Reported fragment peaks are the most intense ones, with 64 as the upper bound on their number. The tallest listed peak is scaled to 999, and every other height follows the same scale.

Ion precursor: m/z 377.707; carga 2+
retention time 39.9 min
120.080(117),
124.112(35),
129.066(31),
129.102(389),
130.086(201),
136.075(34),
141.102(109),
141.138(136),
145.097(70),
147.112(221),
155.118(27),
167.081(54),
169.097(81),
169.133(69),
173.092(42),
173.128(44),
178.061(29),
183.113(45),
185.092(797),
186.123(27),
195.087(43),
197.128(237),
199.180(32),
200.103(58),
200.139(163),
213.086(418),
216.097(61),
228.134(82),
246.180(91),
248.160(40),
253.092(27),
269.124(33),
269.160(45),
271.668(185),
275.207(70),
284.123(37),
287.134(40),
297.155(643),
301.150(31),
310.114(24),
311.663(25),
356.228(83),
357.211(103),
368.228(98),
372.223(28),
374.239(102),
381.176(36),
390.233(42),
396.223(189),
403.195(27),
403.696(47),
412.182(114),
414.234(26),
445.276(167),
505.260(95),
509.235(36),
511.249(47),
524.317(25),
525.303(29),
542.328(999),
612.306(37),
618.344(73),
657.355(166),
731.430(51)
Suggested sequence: PDPAQVK
Posterior probability: 99%
Species: Marchantia polymorpha; Residues the ladder does not order: none
Marked peaks:
147.112 y1
246.180 y2
374.239 y3
445.276 y4
542.328 y5
271.668 y5++
657.355 y6
213.086 b2
381.176 b4
509.235 b5
129.102 y1-H2O
130.086 y1-NH3
356.228 y3-H2O
357.211 y3-NH3
525.303 y5-NH3
185.092 a2
141.102 int(PA-CO)
169.097 int(PA)
200.103 int(AQ)
200.139 int(QV-CO)
228.134 int(QV)
284.123 int(DPA)
297.155 int(PAQ)
396.223 int(PAQV)
412.182 int(DPAQ)

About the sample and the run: Material from Marchantia polymorpha was analysed. Peptides were generated by digestion with trypsin. Precursors were fragmented using HCD; instrument: Orbitrap Exploris 480.